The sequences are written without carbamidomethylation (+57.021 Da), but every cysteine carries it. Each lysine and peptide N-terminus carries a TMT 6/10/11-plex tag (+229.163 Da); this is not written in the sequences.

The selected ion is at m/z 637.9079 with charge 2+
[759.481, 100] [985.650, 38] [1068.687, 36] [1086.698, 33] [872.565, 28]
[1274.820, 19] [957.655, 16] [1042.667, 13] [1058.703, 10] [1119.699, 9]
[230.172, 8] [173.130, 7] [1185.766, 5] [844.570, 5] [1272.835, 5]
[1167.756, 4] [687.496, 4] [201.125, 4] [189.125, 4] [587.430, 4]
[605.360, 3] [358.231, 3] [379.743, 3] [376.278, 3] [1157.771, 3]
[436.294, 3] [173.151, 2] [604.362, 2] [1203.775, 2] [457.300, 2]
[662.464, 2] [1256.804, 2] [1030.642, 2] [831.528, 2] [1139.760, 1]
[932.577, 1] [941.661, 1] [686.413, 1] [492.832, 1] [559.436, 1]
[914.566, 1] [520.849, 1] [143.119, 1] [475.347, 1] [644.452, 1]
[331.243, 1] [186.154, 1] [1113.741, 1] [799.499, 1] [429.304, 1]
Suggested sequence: KGDILTVA (confidence 99%)
Elemental formula: C52[13C]8H105N11[15N]2O16; Calculated monoisotopic mass: 1273.8011 Da; Mass error: +0.1 ppm; Explained intensity: 81%; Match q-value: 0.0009; Protein's organism: Cupriavidus necator; Neutral mass: 1273.801 Da; Peptide ends: one end was not made by the enzyme
Ions assigned:
- 759.481: b3
- 985.650: b5
- 1068.687: b6-H2O
- 1086.698: b6
- 872.565: b4
- 1274.820: p
- 957.655: a5
- 1058.703: a6
- 230.172: cleaved tag
- 173.130: int. TV-CO
- 1185.766: b7
- 844.570: a4
- 1167.756: b7-H2O
- 201.125: int. TV
- 189.125: y2
- 587.430: b1
- 1157.771: a7
- 559.436: a1
- 644.452: b2

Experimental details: Material from Cupriavidus necator H16 was analysed. Recorded for this sample: strain: H16; material: cells. enzyme=trypsin. For these measurements the instrument was Q Exactive. Peaks come from MaxQuant's processed lists, in which most multiply charged fragments are given as 1+.